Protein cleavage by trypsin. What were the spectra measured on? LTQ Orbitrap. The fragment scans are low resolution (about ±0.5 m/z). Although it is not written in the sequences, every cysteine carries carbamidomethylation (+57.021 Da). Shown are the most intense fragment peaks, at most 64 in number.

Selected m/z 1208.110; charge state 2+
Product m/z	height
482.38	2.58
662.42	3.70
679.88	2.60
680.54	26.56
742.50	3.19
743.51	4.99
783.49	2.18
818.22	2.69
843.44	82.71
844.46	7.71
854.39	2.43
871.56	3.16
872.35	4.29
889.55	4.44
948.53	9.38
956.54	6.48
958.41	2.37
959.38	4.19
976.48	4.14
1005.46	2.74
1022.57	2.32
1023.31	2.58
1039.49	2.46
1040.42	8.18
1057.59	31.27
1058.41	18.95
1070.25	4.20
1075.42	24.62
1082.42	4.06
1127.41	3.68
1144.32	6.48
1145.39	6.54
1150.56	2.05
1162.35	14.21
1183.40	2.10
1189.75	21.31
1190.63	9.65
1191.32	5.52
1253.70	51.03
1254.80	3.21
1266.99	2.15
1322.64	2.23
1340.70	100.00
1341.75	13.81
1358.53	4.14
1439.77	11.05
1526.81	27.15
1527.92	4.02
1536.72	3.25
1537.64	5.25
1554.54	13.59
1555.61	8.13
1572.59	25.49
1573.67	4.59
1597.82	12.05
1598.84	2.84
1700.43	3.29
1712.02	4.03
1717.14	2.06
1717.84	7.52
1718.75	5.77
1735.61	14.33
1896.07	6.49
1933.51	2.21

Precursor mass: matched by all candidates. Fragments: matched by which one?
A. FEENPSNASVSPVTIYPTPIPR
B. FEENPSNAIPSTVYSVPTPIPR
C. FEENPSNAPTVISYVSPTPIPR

Selected: A, FEENPSNASVSPVTIYPTPIPR. Matched b and y ions stand at 24 for A, 13 for B and 13 for C.

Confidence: 0.99
Fragment ions:
y4: 482.38
y6: 680.54
y7: 843.44
y8: 956.54
y9: 1057.59
y11: 1253.70
y12: 1340.70
y13: 1439.77
y14: 1526.81
y15: 1597.82
y16: 1712.02
y18: 1896.07
y18^2: 948.53
y19^2: 1005.46
y20^2: 1070.25
b7: 818.22
b9: 976.48
b10: 1075.42
b11: 1162.35
b13: 1358.53
b15: 1572.59
b16: 1735.61
y9-18: 1039.49
y12-18: 1322.64
b8-17: 872.35
b9-18: 958.41
b9-17: 959.38
b11-17: 1145.39
b16-18: 1717.84
y7 13C: 844.46
y11 13C: 1254.80
y12 13C: 1341.75
y14 13C: 1527.92
b15 13C: 1573.67
y15 13C: 1598.84